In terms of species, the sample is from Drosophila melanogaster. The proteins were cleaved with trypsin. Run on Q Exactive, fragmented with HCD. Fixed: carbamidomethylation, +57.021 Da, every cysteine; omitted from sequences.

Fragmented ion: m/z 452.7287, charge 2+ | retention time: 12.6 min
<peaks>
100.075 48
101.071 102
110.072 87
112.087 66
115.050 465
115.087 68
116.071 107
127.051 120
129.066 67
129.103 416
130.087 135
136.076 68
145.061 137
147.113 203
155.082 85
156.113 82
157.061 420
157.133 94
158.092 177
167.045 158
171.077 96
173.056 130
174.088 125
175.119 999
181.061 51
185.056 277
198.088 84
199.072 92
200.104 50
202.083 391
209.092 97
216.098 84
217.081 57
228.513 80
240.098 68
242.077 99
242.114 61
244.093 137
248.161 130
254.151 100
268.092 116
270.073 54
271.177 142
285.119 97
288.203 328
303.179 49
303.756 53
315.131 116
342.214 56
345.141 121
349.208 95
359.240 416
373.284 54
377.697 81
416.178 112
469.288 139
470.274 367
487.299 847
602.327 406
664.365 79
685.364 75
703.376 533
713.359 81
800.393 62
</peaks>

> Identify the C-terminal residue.
R, that is, arginine.

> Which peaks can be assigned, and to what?
* 175.119 = y(1) +R
* 288.203 = y(2) +I
* 359.240 = y(3) +A
* 487.299 = y(4) +Q
* 602.327 = y(5) +D
* 703.376 = y(6) +T
* 202.083 = b(2) +SN
* 158.092 = y(1)-NH3
* 271.177 = y(2)-NH3
* 342.214 = y(3)-NH3
* 469.288 = y(4)-H2O
* 470.274 = y(4)-NH3
* 685.364 = y(6)-H2O
* 800.393 = y(7)-NH3
* 185.056 = b(2)-NH3
* 285.119 = b(3)-H2O
* 174.088 = a(2)
* 198.088 = internal NT-H2O
* 199.072 = internal TD-H2O
* 200.104 = internal QA
* 216.098 = internal NT
* 217.081 = internal TD
* 244.093 = internal DQ
* 315.131 = internal DQA
* 345.141 = internal TDQ
* 416.178 = internal TDQA
* 101.071 = imm Q
* 112.087 = imm R-NH3

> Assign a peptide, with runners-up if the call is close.
SNTDQAIR
Certainty: 99%

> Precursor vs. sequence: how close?
The m/z should be 452.7278 in theory, so the error is +2.0 ppm.

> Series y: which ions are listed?
y1, y2, y3, y4, y5 and y6.

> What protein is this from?
Calcium-transporting ATPase (PMCA, E6EK18), residues 1132 to 1139.

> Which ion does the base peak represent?
m/z 175.119 is y(1): the last residue (R), charge 1+.